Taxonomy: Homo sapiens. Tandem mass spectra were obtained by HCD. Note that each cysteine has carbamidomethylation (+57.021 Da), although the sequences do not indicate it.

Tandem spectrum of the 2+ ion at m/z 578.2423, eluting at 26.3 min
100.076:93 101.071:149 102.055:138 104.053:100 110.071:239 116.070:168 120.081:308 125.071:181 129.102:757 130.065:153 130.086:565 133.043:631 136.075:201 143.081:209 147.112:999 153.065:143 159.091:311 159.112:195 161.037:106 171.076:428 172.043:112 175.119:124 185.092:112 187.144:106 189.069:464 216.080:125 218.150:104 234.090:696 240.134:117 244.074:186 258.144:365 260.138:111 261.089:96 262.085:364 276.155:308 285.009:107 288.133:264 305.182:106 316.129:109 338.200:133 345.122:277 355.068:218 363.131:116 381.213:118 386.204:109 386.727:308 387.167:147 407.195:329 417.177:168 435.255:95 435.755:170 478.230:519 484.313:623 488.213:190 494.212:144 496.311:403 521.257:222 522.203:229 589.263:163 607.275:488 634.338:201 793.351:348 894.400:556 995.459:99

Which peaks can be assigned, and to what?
{"y1 +K": 147.112, "y2 +E": 276.155, "y3 +M": 407.195, "y4 +A": 478.230, "y5 +E": 607.275, "y6 +W": 793.351, "y7 +T": 894.400, "b2 +CT": 262.085, "b3 +T": 363.131, "y1-H2O": 129.102, "y1-NH3": 130.086, "y2-H2O": 258.144, "y5-H2O": 589.263, "b2-H2O": 244.074, "b3-H2O": 345.122, "a1": 133.043, "a2": 234.090, "internal TW-CO": 260.138, "internal ME": 261.089, "internal TW": 288.133, "internal WE": 316.129, "internal WEA": 387.167, "internal TWE": 417.177, "internal TWEA": 488.213, "imm. E": 102.055, "imm. M": 104.053, "imm. W": 159.091}

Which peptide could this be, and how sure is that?
CTTWEAMEK
Posterior probability: 99%

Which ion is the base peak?
What appears at m/z 147.112 is y1, namely the last residue (K), charge 1+.